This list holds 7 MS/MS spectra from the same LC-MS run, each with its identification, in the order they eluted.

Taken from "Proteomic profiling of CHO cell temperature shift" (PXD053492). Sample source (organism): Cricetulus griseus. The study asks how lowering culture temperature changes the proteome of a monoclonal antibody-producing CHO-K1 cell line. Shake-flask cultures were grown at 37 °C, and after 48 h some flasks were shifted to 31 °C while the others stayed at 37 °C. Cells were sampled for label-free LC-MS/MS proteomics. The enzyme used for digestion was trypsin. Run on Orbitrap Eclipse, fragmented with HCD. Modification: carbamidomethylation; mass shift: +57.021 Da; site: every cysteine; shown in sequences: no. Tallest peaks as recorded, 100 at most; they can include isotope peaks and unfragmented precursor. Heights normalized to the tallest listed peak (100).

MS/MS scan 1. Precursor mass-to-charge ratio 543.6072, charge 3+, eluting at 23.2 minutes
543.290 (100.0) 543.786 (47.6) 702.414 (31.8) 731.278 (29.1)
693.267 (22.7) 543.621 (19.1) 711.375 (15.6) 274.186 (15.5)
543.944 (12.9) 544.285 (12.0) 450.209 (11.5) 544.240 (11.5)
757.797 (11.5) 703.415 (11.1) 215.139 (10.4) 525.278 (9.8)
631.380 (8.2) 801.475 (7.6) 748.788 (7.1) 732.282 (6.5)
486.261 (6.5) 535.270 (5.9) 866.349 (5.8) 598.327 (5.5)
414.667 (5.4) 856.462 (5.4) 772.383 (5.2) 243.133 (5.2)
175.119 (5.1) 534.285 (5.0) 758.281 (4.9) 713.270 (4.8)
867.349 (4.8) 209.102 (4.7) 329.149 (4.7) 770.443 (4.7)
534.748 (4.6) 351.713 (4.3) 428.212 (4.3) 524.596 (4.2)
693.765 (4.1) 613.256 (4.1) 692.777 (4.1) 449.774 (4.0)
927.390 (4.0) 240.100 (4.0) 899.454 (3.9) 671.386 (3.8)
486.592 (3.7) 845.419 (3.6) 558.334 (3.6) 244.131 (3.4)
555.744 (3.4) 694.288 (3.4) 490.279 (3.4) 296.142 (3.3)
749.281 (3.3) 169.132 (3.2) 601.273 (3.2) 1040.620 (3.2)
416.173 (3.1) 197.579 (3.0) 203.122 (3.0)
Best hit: GDDKEEGPVAEQVKK
P(correct): 0.90
Theoretical neutral mass: 1627.8053 Da
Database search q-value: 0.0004
Ion assignments: 351.71 [y(6)++], 414.67 [b(8)++], 416.17 [b(4)], 428.21 [internal VAEQ], 449.77 [y(8)++], 524.60 [y(14)+++], 534.29 [y(10)-NH3++], 555.74 [b(11)-NH3++], 598.33 [y(11)-H2O++], 631.38 [y(5)], 702.41 [y(6)], 703.42 [y(6) M+1], 713.27 [b(7)-H2O], 731.28 [b(7)], 732.28 [b(7) M+1], 801.48 [y(7)], 927.39 [b(9)]

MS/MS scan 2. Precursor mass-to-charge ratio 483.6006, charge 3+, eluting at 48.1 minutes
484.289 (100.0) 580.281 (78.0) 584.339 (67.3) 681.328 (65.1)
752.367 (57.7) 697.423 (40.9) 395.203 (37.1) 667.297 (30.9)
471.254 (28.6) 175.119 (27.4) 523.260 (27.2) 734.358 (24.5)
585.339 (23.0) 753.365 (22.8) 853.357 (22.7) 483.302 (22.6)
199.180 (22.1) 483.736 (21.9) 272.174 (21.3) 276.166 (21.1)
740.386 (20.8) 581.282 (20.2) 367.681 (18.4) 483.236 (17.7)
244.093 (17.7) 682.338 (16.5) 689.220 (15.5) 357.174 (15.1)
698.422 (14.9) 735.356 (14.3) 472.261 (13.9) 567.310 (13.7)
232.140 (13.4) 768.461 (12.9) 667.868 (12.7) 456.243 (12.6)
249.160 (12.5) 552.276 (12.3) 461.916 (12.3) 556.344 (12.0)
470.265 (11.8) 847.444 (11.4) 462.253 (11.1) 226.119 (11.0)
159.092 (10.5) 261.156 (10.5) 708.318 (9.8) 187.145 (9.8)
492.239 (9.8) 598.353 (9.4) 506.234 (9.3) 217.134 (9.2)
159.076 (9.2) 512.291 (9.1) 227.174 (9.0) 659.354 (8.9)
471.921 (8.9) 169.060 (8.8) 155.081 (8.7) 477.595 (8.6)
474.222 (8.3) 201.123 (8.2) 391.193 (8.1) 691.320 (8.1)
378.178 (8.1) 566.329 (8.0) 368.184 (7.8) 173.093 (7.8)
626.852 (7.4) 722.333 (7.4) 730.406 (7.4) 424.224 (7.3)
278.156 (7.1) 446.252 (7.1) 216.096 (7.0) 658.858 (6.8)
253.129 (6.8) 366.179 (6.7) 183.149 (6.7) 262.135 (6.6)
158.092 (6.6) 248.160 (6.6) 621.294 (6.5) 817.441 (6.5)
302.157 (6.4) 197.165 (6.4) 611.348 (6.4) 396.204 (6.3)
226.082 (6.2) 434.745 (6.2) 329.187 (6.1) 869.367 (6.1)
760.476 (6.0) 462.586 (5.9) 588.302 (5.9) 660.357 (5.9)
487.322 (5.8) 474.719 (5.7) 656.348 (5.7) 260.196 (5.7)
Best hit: KVNELIATGQYGR
P(correct): 0.99
Theoretical neutral mass: 1447.7783 Da
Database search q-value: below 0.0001
Ion assignments: 155.08 [internal AT-H2O], 158.09 [y(1)-NH3], 159.08 [internal TG], 173.09 [internal AT], 175.12 [y(1)], 199.18 [internal LI-CO], 216.10 [internal NE-CO], 226.08 [internal NE-H2O], 227.17 [internal LI], 232.14 [y(2)], 244.09 [internal NE], 262.14 [y(4)++], 357.17 [internal NEL], 367.68 [y(7)-H2O++], 368.18 [y(7)-H2O++ M+1], 378.18 [y(3)-NH3], 395.20 [y(3)], 396.20 [y(3) M+1], 424.22 [y(8)-H2O++], 456.24 [internal VNEL], 471.25 [b(4)], 472.26 [b(4) M+1], 477.60 [p-H2O+++], 506.23 [y(4)-NH3], 523.26 [y(4)], 556.34 [a(5)], 566.33 [b(5)-H2O], 567.31 [b(5)-NH3], 580.28 [y(5)], 581.28 [y(5) M+1], 584.34 [b(5)], 585.34 [b(5) M+1], 681.33 [y(6)], 697.42 [b(6)], 698.42 [b(6) M+1], 734.36 [y(7)-H2O], 735.36 [y(7)-H2O M+1], 752.37 [y(7)], 753.37 [y(7) M+1], 768.46 [b(7)], 847.44 [y(8)-H2O]

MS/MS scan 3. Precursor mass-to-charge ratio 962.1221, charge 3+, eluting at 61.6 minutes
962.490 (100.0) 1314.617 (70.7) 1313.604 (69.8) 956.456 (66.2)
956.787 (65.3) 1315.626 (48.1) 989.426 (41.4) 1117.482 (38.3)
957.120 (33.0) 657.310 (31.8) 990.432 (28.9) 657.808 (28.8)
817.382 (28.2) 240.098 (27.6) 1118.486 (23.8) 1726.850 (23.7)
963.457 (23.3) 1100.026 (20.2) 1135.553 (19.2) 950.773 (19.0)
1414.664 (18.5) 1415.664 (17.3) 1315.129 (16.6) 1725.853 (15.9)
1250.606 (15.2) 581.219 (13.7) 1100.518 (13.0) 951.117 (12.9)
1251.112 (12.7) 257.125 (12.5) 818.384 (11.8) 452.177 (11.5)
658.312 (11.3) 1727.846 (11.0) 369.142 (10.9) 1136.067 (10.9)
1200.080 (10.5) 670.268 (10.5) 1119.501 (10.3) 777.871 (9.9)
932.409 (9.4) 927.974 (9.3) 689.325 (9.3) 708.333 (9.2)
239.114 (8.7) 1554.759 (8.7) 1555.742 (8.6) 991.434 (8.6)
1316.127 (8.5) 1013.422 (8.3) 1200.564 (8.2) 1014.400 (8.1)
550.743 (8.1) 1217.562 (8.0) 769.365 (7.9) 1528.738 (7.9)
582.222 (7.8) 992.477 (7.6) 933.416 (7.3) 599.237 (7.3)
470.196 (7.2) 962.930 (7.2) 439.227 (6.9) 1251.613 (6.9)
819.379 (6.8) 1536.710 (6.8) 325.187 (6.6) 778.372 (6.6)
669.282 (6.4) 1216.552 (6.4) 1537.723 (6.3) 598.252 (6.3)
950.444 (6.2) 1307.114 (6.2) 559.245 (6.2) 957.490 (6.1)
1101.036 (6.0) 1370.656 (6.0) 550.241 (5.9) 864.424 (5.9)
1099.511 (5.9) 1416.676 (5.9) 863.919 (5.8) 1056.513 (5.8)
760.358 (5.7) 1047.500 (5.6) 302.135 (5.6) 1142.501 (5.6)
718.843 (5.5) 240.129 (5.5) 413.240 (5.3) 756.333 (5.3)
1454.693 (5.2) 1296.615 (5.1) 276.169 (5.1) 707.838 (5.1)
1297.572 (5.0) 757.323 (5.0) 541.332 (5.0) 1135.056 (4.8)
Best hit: QQETEASQEKPTLTPVQGDGASYYTR
P(correct): 0.99
Theoretical neutral mass: 2883.3523 Da
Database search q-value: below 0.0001
Ion assignments: 239.11 [b(2)-H2O], 240.10 [b(2)-NH3], 257.13 [b(2)], 276.17 [y(2)], 302.14 [internal TEA], 325.19 [internal PVQ], 369.14 [b(3)-NH3], 413.24 [internal PTLT], 439.23 [y(3)], 470.20 [b(4)-NH3], 550.24 [y(10)-H2O++], 550.74 [y(10)-NH3++], 559.25 [y(10)++], 598.25 [b(5)-H2O], 599.24 [b(5)-NH3], 657.31 [y(12)++], 657.81 [y(12)++ M+1], 658.31 [y(12)++ M+2], 669.28 [b(6)-H2O], 670.27 [b(6)-NH3], 689.33 [y(5)], 707.84 [y(13)++], 760.36 [y(6)], 777.87 [b(14)-NH3++], 778.37 [b(14)-NH3++ M+1], 817.38 [y(7)], 818.38 [y(7) M+1], 932.41 [y(8)], 933.42 [y(8) M+1], 956.46 [p-NH3+++], 956.79 [p-NH3+++ M+1], 957.12 [p-NH3+++ M+2], 989.43 [y(9)], 990.43 [y(9) M+1], 991.43 [y(9) M+2], 1013.42 [b(9)-H2O], 1014.40 [b(9)-NH3], 1047.50 [y(19)-NH3++], 1117.48 [y(10)], 1118.49 [y(10) M+1], 1135.06 [y(21)++], 1142.50 [b(10)-NH3], 1216.55 [y(11)], 1217.56 [y(11) M+1], 1296.62 [b(24)-NH3++], 1313.60 [y(12)], 1314.62 [y(24)++], 1315.13 [y(24)++ M+1], 1315.63 [y(24)++ M+2], 1316.13 [y(24)++ M+3], 1414.66 [y(13)], 1415.66 [y(13) M+1], 1416.68 [y(13) M+2], 1554.76 [b(14)-NH3], 1725.85 [y(16)], 1726.85 [y(16) M+1], 1727.85 [y(16) M+2]

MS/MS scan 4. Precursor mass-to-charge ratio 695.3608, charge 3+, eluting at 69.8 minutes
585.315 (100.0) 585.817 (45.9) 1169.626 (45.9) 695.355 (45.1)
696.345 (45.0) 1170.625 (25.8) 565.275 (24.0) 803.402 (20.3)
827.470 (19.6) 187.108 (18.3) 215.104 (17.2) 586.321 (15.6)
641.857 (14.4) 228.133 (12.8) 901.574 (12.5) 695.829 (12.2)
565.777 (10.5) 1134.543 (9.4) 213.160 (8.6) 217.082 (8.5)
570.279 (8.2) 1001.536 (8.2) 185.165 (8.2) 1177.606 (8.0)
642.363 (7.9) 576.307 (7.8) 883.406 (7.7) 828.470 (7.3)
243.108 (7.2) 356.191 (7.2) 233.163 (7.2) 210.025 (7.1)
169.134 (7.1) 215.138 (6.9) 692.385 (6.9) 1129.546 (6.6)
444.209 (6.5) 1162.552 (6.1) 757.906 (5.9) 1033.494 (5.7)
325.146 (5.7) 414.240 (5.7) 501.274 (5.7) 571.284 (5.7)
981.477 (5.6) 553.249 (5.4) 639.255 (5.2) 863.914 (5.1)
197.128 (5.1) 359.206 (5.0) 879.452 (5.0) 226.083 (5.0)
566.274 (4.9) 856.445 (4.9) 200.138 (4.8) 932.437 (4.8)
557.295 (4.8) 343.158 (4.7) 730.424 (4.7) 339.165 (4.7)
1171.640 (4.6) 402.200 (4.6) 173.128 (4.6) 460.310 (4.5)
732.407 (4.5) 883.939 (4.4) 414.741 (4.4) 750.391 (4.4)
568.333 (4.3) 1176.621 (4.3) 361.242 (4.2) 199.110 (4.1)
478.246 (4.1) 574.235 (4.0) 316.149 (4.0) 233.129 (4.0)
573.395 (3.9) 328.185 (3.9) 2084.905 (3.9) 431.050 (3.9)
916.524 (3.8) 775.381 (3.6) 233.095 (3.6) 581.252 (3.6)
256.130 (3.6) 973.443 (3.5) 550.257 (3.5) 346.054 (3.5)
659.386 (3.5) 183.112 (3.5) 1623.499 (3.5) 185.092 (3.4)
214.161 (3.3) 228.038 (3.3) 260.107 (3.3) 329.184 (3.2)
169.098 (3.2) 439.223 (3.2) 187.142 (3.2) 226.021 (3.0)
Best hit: DVINQMTIPASSPATAKPSR
P(correct): 0.99
Theoretical neutral mass: 2083.0732 Da
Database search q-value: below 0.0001
Ion assignments: 169.10 [internal PA], 185.09 [internal SP], 185.17 [internal VI-CO], 187.11 [a(2)], 187.14 [internal TI-CO], 197.13 [internal TI-H2O], 200.14 [internal AK], 213.16 [internal VI], 215.10 [b(2)], 215.14 [internal TI], 228.13 [internal IN], 233.10 [internal MT], 243.11 [internal NQ], 256.13 [internal PAS], 260.11 [internal QM], 328.19 [b(3)], 343.16 [internal PASS], 356.19 [internal INQ], 359.21 [y(3)], 414.24 [y(8)++], 414.74 [y(8)++ M+1], 501.27 [y(10)++], 570.28 [b(5)], 571.28 [b(5) M+1], 576.31 [y(12)-H2O++], 585.32 [y(12)++], 585.82 [y(12)++ M+1], 586.32 [y(12)++ M+2], 641.86 [y(13)++], 642.36 [y(13)++ M+1], 659.39 [y(6)], 692.39 [y(14)++], 730.42 [y(7)], 757.91 [y(15)++], 827.47 [y(8)], 828.47 [y(8) M+1], 1001.54 [y(10)], 1169.63 [y(12)], 1170.63 [y(12) M+1]

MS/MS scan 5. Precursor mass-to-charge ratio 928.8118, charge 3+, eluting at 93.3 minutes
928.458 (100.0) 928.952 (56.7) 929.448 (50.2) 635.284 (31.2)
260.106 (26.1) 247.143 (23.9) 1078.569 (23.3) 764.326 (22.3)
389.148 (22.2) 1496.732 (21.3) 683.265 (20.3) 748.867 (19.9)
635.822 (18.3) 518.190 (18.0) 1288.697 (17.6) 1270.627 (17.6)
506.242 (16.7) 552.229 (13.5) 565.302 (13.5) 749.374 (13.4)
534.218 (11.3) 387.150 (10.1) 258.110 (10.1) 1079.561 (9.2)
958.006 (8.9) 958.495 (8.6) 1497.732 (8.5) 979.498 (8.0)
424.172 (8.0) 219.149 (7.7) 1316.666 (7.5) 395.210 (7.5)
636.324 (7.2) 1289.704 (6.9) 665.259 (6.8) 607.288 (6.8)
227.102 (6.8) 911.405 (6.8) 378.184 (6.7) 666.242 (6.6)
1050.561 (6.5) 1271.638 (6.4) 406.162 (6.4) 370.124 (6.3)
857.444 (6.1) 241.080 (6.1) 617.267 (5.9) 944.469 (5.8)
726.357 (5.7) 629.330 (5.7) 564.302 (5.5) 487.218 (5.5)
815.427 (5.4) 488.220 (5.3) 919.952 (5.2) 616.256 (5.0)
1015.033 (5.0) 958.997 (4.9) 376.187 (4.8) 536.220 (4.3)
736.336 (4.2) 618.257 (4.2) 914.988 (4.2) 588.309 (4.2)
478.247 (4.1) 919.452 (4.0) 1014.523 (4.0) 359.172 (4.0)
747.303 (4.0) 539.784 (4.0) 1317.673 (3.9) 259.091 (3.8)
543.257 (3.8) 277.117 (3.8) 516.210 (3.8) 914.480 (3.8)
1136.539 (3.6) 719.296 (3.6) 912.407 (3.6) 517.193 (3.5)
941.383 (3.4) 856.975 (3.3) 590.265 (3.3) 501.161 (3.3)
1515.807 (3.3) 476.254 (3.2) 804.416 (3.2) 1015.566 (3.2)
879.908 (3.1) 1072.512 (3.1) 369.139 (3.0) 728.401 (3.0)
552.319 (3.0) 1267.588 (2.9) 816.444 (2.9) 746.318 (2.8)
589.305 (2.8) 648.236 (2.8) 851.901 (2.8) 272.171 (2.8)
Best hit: STLTHWGPVVPIPEPTQESVGQATPR
P(correct): 0.90
Theoretical neutral mass: 2783.4242 Da
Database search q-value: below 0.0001
Ion assignments: 272.17 [y(2)], 539.78 [b(10)++], 588.31 [b(11)++], 629.33 [y(6)], 635.82 [y(12)++], 636.32 [y(12)++ M+1], 726.36 [b(6)], 728.40 [y(7)], 748.87 [y(14)++], 749.37 [y(14)++ M+1], 815.43 [y(8)], 944.47 [y(9)], 979.50 [b(9)], 1050.56 [a(10)], 1072.51 [y(10)], 1078.57 [b(10)], 1270.63 [y(12)], 1271.64 [y(12) M+1], 1288.70 [b(12)], 1289.70 [b(12) M+1], 1496.73 [y(14)], 1497.73 [y(14) M+1]

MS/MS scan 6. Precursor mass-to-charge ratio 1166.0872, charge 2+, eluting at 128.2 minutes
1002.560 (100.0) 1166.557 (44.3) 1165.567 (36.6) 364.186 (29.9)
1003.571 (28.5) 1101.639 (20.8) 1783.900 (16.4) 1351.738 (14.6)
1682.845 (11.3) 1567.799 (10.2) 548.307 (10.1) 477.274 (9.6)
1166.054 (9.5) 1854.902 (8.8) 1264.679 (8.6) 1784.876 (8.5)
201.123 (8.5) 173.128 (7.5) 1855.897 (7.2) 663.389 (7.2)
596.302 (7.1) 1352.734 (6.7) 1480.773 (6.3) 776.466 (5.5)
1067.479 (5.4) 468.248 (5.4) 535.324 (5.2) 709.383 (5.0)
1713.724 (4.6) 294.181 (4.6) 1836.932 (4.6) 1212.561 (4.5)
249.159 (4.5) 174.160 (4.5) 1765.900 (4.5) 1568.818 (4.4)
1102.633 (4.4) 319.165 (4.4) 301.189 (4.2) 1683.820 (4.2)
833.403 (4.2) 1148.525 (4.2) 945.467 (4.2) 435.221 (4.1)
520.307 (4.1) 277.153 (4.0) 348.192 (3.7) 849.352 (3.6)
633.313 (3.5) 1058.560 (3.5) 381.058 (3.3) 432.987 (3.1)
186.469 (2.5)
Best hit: SIYIATDSESYVPEIQQLFK
P(correct): 0.99
Theoretical neutral mass: 2330.1682 Da
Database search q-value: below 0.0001
Ion assignments: 173.13 [a(2)], 201.12 [b(2)], 277.15 [y(2)-NH3], 294.18 [y(2)], 348.19 [internal YIA], 364.19 [b(3)], 468.25 [internal PEIQ], 477.27 [b(4)], 535.32 [y(4)], 548.31 [b(5)], 596.30 [internal PEIQQ], 663.39 [y(5)], 709.38 [internal PEIQQL], 776.47 [y(6)], 833.40 [b(8)-H2O], 1002.56 [y(8)], 1003.57 [y(8) M+1], 1067.48 [b(10)], 1101.64 [y(9)], 1102.63 [y(9) M+1], 1212.56 [b(11)-H2O], 1264.68 [y(10)], 1351.74 [y(11)], 1352.73 [y(11) M+1], 1480.77 [y(12)], 1567.80 [y(13)], 1682.85 [y(14)], 1783.90 [y(15)], 1836.93 [y(16)-H2O], 1854.90 [y(16)], 1855.90 [y(16) M+1]

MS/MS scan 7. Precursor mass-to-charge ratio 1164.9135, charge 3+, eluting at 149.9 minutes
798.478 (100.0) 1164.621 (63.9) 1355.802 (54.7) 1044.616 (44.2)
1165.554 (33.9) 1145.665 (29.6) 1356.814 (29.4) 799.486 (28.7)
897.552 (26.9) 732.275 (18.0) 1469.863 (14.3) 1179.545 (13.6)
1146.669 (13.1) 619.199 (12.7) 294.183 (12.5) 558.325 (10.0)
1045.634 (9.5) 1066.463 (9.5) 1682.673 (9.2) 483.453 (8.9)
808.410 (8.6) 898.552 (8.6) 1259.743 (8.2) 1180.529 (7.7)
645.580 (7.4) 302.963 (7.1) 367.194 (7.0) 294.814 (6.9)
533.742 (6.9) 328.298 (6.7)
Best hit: LMTPEMFSEILCDDLDLNPLTFVPAIASAIR
P(correct): 0.90
Theoretical neutral mass: 3491.7390 Da
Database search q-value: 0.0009
Ion assignments: 558.33 [internal PLTFV], 798.48 [y(8)], 799.49 [y(8) M+1], 897.55 [y(9)], 898.55 [y(9) M+1], 1044.62 [y(10)], 1066.46 [b(9)], 1145.67 [y(11)], 1146.67 [y(11) M+1], 1179.55 [b(10)], 1355.80 [y(13)], 1356.81 [y(13) M+1], 1469.86 [y(14)]